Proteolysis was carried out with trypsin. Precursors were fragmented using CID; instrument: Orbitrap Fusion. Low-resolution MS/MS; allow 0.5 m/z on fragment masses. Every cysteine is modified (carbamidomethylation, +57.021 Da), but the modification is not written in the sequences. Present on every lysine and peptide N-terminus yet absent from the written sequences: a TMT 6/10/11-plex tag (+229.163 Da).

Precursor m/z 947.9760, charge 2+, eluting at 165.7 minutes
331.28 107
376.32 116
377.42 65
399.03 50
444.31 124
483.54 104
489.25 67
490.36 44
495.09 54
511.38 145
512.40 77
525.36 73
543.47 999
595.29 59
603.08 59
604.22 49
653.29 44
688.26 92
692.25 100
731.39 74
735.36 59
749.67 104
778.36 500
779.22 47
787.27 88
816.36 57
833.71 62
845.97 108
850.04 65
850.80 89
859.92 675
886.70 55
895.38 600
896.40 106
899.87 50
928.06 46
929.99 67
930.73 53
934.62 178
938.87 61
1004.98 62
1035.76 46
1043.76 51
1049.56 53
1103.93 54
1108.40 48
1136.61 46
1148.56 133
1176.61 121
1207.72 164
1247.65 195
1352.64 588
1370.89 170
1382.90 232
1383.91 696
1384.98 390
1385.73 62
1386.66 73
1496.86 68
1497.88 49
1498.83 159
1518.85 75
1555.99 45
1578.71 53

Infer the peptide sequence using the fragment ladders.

Charge 2+ and m/z 947.9760 put the neutral mass of the precursor at 1893.937 Da.

Start at 19.018 (water plus a proton) and follow the y series from the C-terminus:
y(n) 688.26: +669.24 = a gap (residues unknown)
y(n) 1108.40: +420.14 = a gap (residues unknown)
y(n) 1352.64: +244.24 = a gap consistent with D + E, or F + P, or L/I + M, or M(+15.99) + P
Difference between MH+ and the last y ion: 542.30 = a gap (residues unknown)

The b ions, taken from the N-terminus, build up from a proton (1.007):
b1 331.28: +330.27 = T with the terminal +229.16
b2 444.31: +113.03 = L/I
b3 543.47: +99.16 = V
b(n) 934.62: +391.15 = a gap (residues unknown)
b(n) 1049.56: +114.94 = D
b(n) 1136.61: +87.05 = S
b(n) 1207.72: +71.11 = A
b(n) 1370.89: +163.17 = Y
b(n) 1498.83: +127.94 = Q
b(n) 1555.99: +57.16 = G
Going from the last b ion to the whole peptide (MH+ minus water): 320.94 = a gap (residues unknown)

Joining the ladders at b 934.62 and y 1108.40: 147.07 = F

That gives TLV(244.24 Da)FDSAYQG(320.94 Da); these steps do not settle the rest. L stands for leucine or isoleucine, which have the same mass.

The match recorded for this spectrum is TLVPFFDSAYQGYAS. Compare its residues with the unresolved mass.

- PF: calculated 244.121, observed 244.24
- YAS: calculated 321.132, observed 320.94
Peptide mass: 1893.935 Da (calculated).

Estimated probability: 99%
Annotated peaks:
| m/z | ion |
|---|---|
| 688.26 | y6+ |
| 1108.40 | y10+ |
| 1352.64 | y12+ +PF |
| 331.28 | b1+ +T |
| 444.31 | b2+ +L |
| 543.47 | b3+ +V |
| 934.62 | b6+ +PFF |
| 1049.56 | b7+ +D |
| 1136.61 | b8+ +S |
| 1207.72 | b9+ +A |
| 1370.89 | b10+ +Y |
| 1498.83 | b11+ +Q |
| 1555.99 | b12+ +G |